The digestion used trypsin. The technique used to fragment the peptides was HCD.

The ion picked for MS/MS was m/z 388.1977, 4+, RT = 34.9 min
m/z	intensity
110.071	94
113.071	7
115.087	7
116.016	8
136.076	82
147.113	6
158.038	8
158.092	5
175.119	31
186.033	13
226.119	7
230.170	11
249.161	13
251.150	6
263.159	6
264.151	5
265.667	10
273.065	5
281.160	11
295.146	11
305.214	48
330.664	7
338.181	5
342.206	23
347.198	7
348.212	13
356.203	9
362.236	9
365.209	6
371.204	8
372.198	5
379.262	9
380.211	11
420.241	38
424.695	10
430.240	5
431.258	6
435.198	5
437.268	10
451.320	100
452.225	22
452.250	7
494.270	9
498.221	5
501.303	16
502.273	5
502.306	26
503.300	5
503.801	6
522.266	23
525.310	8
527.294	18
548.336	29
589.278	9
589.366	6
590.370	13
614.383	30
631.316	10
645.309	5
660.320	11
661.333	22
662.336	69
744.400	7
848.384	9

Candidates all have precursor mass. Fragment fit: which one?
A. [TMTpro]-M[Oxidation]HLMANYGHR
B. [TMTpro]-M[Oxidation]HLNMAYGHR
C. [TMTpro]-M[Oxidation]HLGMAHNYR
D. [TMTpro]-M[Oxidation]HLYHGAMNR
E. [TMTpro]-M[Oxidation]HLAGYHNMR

Option: C; peptide: [TMTpro]-M[Oxidation]HLGMAHNYR. Matched b and y ions by option: 4 for A, 4 for B, 11 for C, 5 for D and 4 for E.

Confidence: firm
Explained peaks:
* 110.071 = H immonium
* 136.076 = Y immonium
* 305.214 = tag ion
* 175.119 = y1
* 452.225 = y3
* 660.320 = y5
* 380.211 = b4 2+
* 295.146 = y4 2+
* 424.695 = y7 2+
* 589.278 = y4
* 848.384 = y7
* 371.204 = b4-H2O 2+
* 525.310 = b2-CH4SO
* 452.250 = b1
* 330.664 = y5 2+
* 158.092 = y1-NH3
* 338.181 = y2
* 372.198 = p-CH4SO 4+
* 435.198 = y3-NH3